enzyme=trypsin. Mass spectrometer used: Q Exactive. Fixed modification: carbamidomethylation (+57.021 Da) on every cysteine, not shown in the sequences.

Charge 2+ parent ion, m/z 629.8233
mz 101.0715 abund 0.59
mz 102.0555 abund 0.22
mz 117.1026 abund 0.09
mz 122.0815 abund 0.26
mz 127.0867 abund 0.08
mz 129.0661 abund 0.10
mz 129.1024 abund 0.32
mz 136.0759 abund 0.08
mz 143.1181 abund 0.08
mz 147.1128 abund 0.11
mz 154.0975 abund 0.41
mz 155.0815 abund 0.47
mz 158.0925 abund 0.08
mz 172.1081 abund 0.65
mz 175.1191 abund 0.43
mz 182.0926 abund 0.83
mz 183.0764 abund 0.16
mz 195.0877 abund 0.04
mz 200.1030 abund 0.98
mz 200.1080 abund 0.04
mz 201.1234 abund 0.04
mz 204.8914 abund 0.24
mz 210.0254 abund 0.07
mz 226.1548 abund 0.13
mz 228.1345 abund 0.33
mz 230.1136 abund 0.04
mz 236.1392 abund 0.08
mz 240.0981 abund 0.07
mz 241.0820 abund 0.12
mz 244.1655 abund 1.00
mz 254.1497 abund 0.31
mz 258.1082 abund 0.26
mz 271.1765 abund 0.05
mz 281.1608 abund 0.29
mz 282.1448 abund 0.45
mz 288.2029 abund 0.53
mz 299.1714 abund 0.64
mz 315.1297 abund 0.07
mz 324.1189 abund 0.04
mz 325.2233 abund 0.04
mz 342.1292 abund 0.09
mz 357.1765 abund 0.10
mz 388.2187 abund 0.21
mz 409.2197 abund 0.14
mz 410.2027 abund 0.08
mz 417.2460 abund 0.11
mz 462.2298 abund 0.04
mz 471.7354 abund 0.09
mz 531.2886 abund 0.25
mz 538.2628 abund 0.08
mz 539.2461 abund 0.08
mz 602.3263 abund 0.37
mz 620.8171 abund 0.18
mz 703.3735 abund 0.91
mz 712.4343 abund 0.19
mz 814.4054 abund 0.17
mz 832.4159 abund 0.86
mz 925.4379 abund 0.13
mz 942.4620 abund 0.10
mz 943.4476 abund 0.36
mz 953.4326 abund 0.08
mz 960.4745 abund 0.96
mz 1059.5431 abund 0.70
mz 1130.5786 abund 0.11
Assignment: QAVQETANELR
Certainty: 0.99
Modified residues: none; Theoretical neutral mass: 1257.6313 Da; Error: +0.6 ppm; Intensity explained: 72%; Neutral mass: 1257.632 Da
Interpreted peaks: 175.12 (y_1), 288.20 (y_2), 417.25 (y_3), 531.29 (y_4), 602.33 (y_5), 703.37 (y_6), 832.42 (y_7), 960.47 (y_8), 1059.54 (y_9), 1130.58 (y_10), 200.10 (b_2), 299.17 (b_3), 158.09 (y_1-NH3), 814.41 (y_7-H2O), 942.46 (y_8-H2O), 943.45 (y_8-NH3), 471.74 (y_8-H2O(2+)), 182.09 (b_2-H2O), 183.08 (b_2-NH3), 281.16 (b_3-H2O), 282.14 (b_3-NH3), 409.22 (b_4-H2O), 410.20 (b_4-NH3), 538.26 (b_5-H2O), 539.25 (b_5-NH3), 953.43 (b_9-H2O), 101.07 (a_1), 172.11 (a_2), 271.18 (a_3), 620.82 (parent-H2O(2+)), 228.13 (int VQ), 230.11 (int QE-CO), 240.10 (int QE-H2O), 258.11 (int QE), 315.13 (int ANE), 357.18 (int VQE), 102.06 (immonium E)